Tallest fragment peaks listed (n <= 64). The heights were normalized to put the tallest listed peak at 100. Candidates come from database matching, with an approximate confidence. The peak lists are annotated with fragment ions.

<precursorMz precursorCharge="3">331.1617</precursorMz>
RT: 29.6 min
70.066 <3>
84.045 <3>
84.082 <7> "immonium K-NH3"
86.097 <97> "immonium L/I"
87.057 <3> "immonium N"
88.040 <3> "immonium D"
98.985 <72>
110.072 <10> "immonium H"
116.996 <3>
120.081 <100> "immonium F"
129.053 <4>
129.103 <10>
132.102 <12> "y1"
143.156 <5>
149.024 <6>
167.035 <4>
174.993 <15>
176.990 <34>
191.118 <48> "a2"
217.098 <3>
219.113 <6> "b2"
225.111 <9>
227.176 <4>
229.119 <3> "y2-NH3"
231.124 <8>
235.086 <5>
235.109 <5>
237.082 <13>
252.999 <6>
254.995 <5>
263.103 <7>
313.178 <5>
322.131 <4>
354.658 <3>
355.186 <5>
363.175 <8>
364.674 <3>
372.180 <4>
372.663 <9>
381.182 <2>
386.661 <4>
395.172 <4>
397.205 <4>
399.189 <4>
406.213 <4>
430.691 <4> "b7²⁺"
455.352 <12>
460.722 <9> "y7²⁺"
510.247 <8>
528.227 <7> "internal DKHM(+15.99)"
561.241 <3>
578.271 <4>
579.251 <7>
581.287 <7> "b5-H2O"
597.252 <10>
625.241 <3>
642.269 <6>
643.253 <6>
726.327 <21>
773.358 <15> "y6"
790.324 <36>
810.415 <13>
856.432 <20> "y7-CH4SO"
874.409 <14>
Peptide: AFDKHM(+15.99)NL (0.85); else something else (0.15)
Modifications: oxidation on M6
Theoretical neutral mass: 990.4593 Da
Intensity explained: 45%
Cleavages seen: 3 of 7
Measured neutral mass: 990.463 Da

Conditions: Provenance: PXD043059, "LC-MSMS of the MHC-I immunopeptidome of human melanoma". The biological source of the sample is Homo sapiens. The sample: extract: MHC class I immunoprecipitated peptides. Digestion enzyme: none used. The measurements were made on orbitrap.